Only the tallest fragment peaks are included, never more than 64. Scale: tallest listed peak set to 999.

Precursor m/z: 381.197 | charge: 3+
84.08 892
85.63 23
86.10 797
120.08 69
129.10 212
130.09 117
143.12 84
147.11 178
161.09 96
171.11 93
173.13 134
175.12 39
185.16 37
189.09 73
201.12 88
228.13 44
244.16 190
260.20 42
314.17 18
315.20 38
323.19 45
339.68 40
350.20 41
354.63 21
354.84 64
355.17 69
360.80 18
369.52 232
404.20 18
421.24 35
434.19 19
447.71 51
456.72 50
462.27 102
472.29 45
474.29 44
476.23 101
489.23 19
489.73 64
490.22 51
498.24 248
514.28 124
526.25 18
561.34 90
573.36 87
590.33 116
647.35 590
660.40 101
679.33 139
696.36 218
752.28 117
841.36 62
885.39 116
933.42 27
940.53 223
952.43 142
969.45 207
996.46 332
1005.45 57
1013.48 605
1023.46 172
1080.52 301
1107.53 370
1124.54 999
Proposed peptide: KTSEAVDILK + a calcium ion in place of two protons (+37.947 Da) (site open)
Chance of being right: 0.90
Neutral mass: 1140.569 Da
Fragment annotation:
84.08 892 imm K-NH3
85.63 23 ?
86.10 797 imm L/I
120.08 69 ?
129.10 212 y1-H2O
130.09 117 y1-NH3
143.12 84 ?
147.11 178 y1
161.09 96 ?
171.11 93 ?
173.13 134 ?
175.12 39 ?
185.16 37 ?
189.09 73 ?
201.12 88 ?
228.13 44 ?
244.16 190 ?
260.20 42 y2
314.17 18 ?
315.20 38 ?
323.19 45 ?
339.68 40 y6-H2O(2+)
350.20 41 ?
354.63 21 ?
354.84 64 ?
355.17 69 ?
360.80 18 ?
369.52 232 ?
404.20 18 y7-H2O(2+)
421.24 35 ?
434.19 19 ?
447.71 51 y8-H2O(2+)
456.72 50 y8(2+)
462.27 102 ?
472.29 45 ?
474.29 44 ?
476.23 101 ?
489.23 19 b9-H2O(2+)
489.73 64 b9-NH3(2+)
490.22 51 ?
498.24 248 b9(2+)
514.28 124 ?
526.25 18 y4
561.34 90 ?
573.36 87 ?
590.33 116 ?
647.35 590 ?
660.40 101 ?
679.33 139 y6-NH3
696.36 218 y6
752.28 117 b7-NH3
841.36 62 ?
885.39 116 ?
933.42 27 ?
940.53 223 ?
952.43 142 ?
969.45 207 ?
996.46 332 y9-NH3
1005.45 57 ?
1013.48 605 y9
1023.46 172 ?
1080.52 301 ?
1107.53 370 ?
1124.54 999 ?

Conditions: Organism: Arabidopsis thaliana. Proximity labeling (TurboID) was used to identify proteins near the glutaredoxin-like protein ROXY9/CEPD in Arabidopsis roots, to understand how CEPDs activate nitrogen starvation response genes through TGA1/TGA4 transcription factors. Roots from UBQ10:HA2-TurboID-ROXY9 lines (cepd quadruple mutant background) and a UBQ10:HA2-TurboID control line, grown under full-nutrition or full-to-low nitrogen transfer regimes, were biotin-labeled in 4 independent experiments. The sample: strain: Col-0; material: root; treatment: biotin 150 µM, 1 h; extract: streptavidin pull-down of biotinylated proteins. Proteins were subjected to digestion with trypsin. What were the spectra measured on? Q Exactive HF. Fragment peaks have been charge-reduced to 1+ wherever their charge could be determined.